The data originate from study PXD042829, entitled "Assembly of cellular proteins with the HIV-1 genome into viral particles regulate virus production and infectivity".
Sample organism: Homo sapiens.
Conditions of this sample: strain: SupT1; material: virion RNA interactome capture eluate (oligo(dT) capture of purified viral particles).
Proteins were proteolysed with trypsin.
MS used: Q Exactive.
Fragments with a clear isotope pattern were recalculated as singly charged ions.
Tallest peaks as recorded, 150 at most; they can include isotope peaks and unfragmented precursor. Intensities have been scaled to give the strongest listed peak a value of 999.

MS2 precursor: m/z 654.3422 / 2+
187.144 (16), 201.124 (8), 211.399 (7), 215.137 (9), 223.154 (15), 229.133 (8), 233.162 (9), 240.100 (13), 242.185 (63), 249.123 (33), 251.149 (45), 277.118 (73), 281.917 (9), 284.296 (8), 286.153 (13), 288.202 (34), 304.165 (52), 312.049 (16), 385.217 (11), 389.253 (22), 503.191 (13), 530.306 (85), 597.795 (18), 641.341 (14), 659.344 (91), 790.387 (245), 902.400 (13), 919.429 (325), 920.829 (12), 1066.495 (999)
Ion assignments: 288.202 y2+ +LR, 530.306 y4+ +QN, 659.344 y5+ +E, 790.387 y6+ +M, 919.429 y7+ +E, 1066.495 y8+ +F, 597.795 y9++ +K, 242.185 b2+ +IK, 389.253 b3+ +F, 385.217 y3-NH3+, 641.341 y5-H2O+, 902.400 y7-NH3+, 249.123 internal FE-CO, 277.118 internal FE, 503.191 internal MEQN
First choice: IKFEMEQNLR, very high, 99%
Mods: none
Precursor mass error: -0.4 ppm
Matched intensity: 89%
Bond coverage: 7 of 9
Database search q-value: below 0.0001
Protein's organism: Homo sapiens
Order not fixed by the main ion series: Q7-N8, L9-R10